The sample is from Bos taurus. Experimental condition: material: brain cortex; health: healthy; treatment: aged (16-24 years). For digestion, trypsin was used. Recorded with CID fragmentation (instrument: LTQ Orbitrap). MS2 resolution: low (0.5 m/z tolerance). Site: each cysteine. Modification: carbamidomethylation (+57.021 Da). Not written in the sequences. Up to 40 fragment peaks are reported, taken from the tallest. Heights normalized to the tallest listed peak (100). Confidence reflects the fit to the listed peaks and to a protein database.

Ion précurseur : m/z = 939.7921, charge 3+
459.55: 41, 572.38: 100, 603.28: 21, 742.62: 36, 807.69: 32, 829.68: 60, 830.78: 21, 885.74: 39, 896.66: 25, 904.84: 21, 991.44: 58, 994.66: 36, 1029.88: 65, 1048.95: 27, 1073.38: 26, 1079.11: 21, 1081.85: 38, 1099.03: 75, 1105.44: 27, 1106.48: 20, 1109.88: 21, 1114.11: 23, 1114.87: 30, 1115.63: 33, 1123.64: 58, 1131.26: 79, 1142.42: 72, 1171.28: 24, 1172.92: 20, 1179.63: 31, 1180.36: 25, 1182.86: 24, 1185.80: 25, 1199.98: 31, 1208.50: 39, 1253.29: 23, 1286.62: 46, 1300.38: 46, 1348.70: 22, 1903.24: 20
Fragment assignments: y4 (459.55), y5 +I (572.38), y7 +GI (742.62), y8 +S (829.68), y11 +EQV (1185.80), b17^2 (994.66), b21^2 (1179.63), b22^2 +G (1208.50), b14-18^2 (807.69), b20-18^2 (1114.11), y8 13C (830.78)
First choice: VTNDARENEMDENLEQVSGIIGNLR via the M+1 peak
Confidence: moderate, 65%
Not ruled out: VTNDARENEMDEN[+0.9840]LEQVSGIIGNLR, very low, 5%; something else, very low, 30%